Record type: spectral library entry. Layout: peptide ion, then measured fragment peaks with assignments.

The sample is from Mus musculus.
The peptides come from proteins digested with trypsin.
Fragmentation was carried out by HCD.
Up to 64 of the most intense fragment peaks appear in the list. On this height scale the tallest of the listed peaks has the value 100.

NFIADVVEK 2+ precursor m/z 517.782
102.055 [10] "E immonium"
104.053 [13]
110.072 [16]
117.102 [16]
120.081 [100] "F immonium"
129.102 [25] "y1-H2O"
130.065 [15]
135.122 [27]
136.076 [18]
141.066 [15]
147.112 [16] "y1"
153.133 [14]
157.133 [16]
159.076 [12]
159.091 [14]
159.112 [10]
169.060 [10]
173.128 [23]
175.086 [12]
175.119 [49]
183.112 [10]
183.149 [17]
186.087 [19]
187.071 [10]
187.107 [18]
187.144 [14]
201.123 [23]
211.144 [18]
217.097 [20]
228.134 [16]
229.118 [10]
233.164 [27]
234.123 [83] "a2"
246.127 [66]
247.074 [17]
251.120 [10]
258.144 [17] "y2-H2O"
262.118 [23] "b2"
269.124 [14]
270.144 [15]
276.155 [16] "y2"
286.139 [17] "ADV internal"
300.155 [12] "IAD internal"
302.149 [23]
353.217 [11]
357.191 [16] "b3-H2O"
371.228 [16]
375.223 [11] "y3"
381.199 [10]
385.207 [10] "ADVV internal"
474.292 [13] "y4"
522.303 [15]
543.324 [23]
636.437 [41]
637.329 [12]
644.390 [10]
660.354 [43] "y6"
664.339 [12]
690.393 [11]
713.375 [32]
749.521 [12]
761.392 [46]
773.436 [50] "y7"
807.435 [40]
Estimated probability: 0.99

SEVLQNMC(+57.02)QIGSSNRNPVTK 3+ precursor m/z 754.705
101.072 [4] "Q immonium"
126.055 [6]
129.103 [5] "y1-H2O"
131.118 [3]
133.043 [3] "C(cam) immonium"
147.113 [5] "y1"
154.050 [5]
169.097 [3]
171.076 [6]
175.119 [3]
185.165 [11] "VL-CO internal"
189.087 [29] "a2"
213.160 [5] "VL internal"
217.082 [100] "b2"
230.150 [3] "y2-H2O"
242.150 [8] "LQ internal"
243.109 [4] "QN internal"
248.161 [16] "y2"
282.182 [4]
288.155 [4] "a3"
289.096 [5] "C(+57.02)Q internal"
298.140 [4] "b3-H2O"
305.566 [3]
316.150 [50] "b3"
341.219 [3] "VLQ internal"
356.193 [4] "LQN internal"
357.124 [3]
395.267 [3]
401.240 [3] "a4"
429.235 [5] "b4"
444.282 [9] "y4"
530.281 [8] "y10²⁺"
534.180 [3] "QNMC(+57.02) internal"
586.823 [3] "y11²⁺"
602.806 [3]
603.308 [4]
605.301 [5]
606.298 [6]
616.279 [3]
650.853 [4] "y12²⁺"
686.358 [3]
722.357 [4] "y13-NH3²⁺"
722.858 [4] "y13-NH3²⁺ isotope"
730.868 [13] "y13²⁺"
745.818 [4]
796.389 [9] "y14²⁺"
796.890 [10] "y14²⁺ isotope"
844.895 [5] "y15-NH3²⁺"
853.410 [28] "y15²⁺"
904.349 [3]
908.434 [5] "y16-H2O²⁺"
908.928 [18] "y16-NH3²⁺"
915.502 [3] "y8"
917.438 [19] "y16²⁺"
944.492 [3]
956.465 [3]
965.969 [3]
973.981 [18] "y17²⁺"
1002.528 [3] "y9"
1023.516 [7] "y18²⁺"
1043.548 [3]
1059.555 [15] "y10"
1114.597 [3]
1172.641 [5] "y11"
Estimated probability: 0.99

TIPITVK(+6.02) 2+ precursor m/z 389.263
101.072 [10]
103.055 [3]
104.053 [2]
110.072 [16]
113.071 [6]
115.087 [1]
116.983 [1]
120.081 [41]
129.103 [7]
130.086 [3]
135.123 [7] "y1-H2O"
136.076 [2]
136.107 [4] "y1-NH3"
142.123 [5]
143.118 [9]
147.113 [4]
153.133 [12] "y1"
159.077 [3]
159.092 [2]
166.061 [2]
169.134 [2]
170.060 [1]
171.113 [2]
173.129 [4] "TV-CO internal"
175.119 [5]
183.149 [11] "IP-CO internal"
185.165 [2]
186.087 [1]
187.144 [100] "a2"
197.129 [3] "b2-H2O"
199.181 [1]
201.124 [2] "TV internal"
203.103 [2]
207.124 [1]
211.144 [9] "IP internal"
215.139 [10] "b2"
221.129 [2]
235.119 [4]
252.201 [4] "y2"
268.166 [2]
274.188 [3]
282.197 [15] "y5²⁺"
285.135 [2]
288.203 [1]
294.181 [8] "b3-H2O"
305.576 [2]
312.192 [16] "b3"
353.249 [18] "y3"
365.255 [2]
369.224 [1]
383.265 [3]
393.250 [7]
411.261 [4] "PITV internal"
466.333 [5] "y4"
482.309 [1]
490.278 [4]
533.739 [1]
545.375 [2] "y5-H2O"
563.386 [37] "y5"
575.367 [2]
589.332 [3]
603.364 [2]
606.309 [2]
609.336 [1]
Estimated probability: 0.99

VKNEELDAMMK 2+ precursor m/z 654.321
101.071 [1]
102.055 [2] "E immonium"
104.053 [6] "M immonium"
110.072 [3]
115.087 [2]
120.081 [1]
129.102 [100] "y1-H2O"
130.086 [6] "y1-NH3"
135.122 [7]
136.076 [2]
143.081 [1]
147.113 [9] "y1"
153.133 [3]
171.076 [2]
175.119 [5]
183.149 [3]
188.103 [3]
208.107 [1]
211.144 [2] "b2-NH3"
216.098 [5]
226.118 [2]
228.170 [10] "b2"
229.118 [2]
244.092 [4]
246.156 [2]
250.185 [2]
252.201 [1]
260.143 [2] "y2-H2O"
271.139 [3]
274.187 [2]
278.153 [9] "y2"
305.563 [2]
342.214 [4] "b3"
373.135 [3] "NEE internal"
385.150 [4]
400.182 [2]
403.161 [3]
404.189 [1]
409.193 [6] "y3"
471.255 [1] "b4"
480.231 [12] "y4"
517.272 [3]
595.257 [5] "y5"
596.270 [3] "y10-NH3²⁺"
601.245 [2]
604.786 [10] "y10²⁺"
610.270 [4]
646.315 [4]
672.283 [3]
708.341 [6] "y6"
757.352 [1]
774.375 [2]
794.403 [1]
803.322 [2]
837.383 [6] "y7"
887.459 [3]
899.445 [2] "b8"
931.416 [2]
966.426 [6] "y8"
1016.501 [3]
1030.491 [2] "b9"
1063.445 [3] "y9-NH3"
1080.468 [23] "y9"
1115.569 [2]
Estimated probability: 0.99